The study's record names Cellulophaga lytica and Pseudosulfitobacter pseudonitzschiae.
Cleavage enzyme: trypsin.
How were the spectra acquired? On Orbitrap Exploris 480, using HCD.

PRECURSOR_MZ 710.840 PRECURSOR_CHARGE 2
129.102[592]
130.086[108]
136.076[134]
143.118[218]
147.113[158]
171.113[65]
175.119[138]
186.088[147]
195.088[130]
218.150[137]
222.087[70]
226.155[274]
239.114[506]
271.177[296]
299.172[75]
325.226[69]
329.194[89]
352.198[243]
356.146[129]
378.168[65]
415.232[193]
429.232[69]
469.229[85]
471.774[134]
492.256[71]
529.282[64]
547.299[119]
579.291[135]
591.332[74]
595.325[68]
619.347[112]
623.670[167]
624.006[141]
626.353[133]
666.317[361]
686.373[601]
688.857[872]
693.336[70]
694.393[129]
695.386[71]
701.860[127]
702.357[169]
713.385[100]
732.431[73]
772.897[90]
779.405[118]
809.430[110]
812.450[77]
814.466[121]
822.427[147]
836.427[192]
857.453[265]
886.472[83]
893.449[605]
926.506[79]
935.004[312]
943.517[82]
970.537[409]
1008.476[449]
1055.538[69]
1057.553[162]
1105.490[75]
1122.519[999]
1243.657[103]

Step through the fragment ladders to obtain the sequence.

With a charge of 2+, the precursor at m/z 710.840 amounts to 1419.665 Da as a neutral molecule.

With water plus a proton (19.018) as the starting point, the y ladder from the C-terminus reads:
y1 175.119: +156.101 = R
y3 329.194: +154.075 = a gap that may be G + P (this step gives no order)
y4 492.256: +163.062 = Y
y5 579.291: +87.035 = S
y6 666.317: +87.026 = S
y7 779.405: +113.088 = L/I
y8 836.427: +57.022 = G
y9 893.449: +57.022 = G
y10 1008.476: +115.027 = D
y11 1122.519: +114.043 = N
Delta mass, final y ion to intact peptide (MH+): 298.15 = an unresolved gap

For the b series, read from the N-terminus and start from a proton (1.007):
b 186.088: +185.081 = a gap that may be A + N, or G + Q (this step gives no order)
b 299.172: +113.084 = L/I

Together the steps give (185.081 Da)LNDGGLSSY(154.075 Da)R, with each open stretch written as its mass. L = Leu or Ile.

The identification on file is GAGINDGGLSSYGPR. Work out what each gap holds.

GAG accounts for the 185.081 gap (calc. 185.080).
GP accounts for the 154.075 gap (calc. 154.074).
The peptide's calculated mass is 1419.674 Da.

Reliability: 0.90
Fragment matches:
136.076 → imm(Y)
175.119 → y1
186.088 → b3
271.177 → a4
299.172 → b4
329.194 → y3
492.256 → y4
579.291 → y5
666.317 → y6
779.405 → y7
836.427 → y8
893.449 → y9
1008.476 → y10
1105.490 → y11-NH3
1122.519 → y11
Likely co-fragmented peptide: THIKDVYIPKVDSVSVNEKPEEIAK (4+), giving y1 147.113, y2 218.150, b2 239.114, b3 352.198, b5 595.325, y6 686.373, b6 694.393, y7 814.466, b7 857.453, y8 943.517, b8 970.537, y9 1057.553, y11 1243.657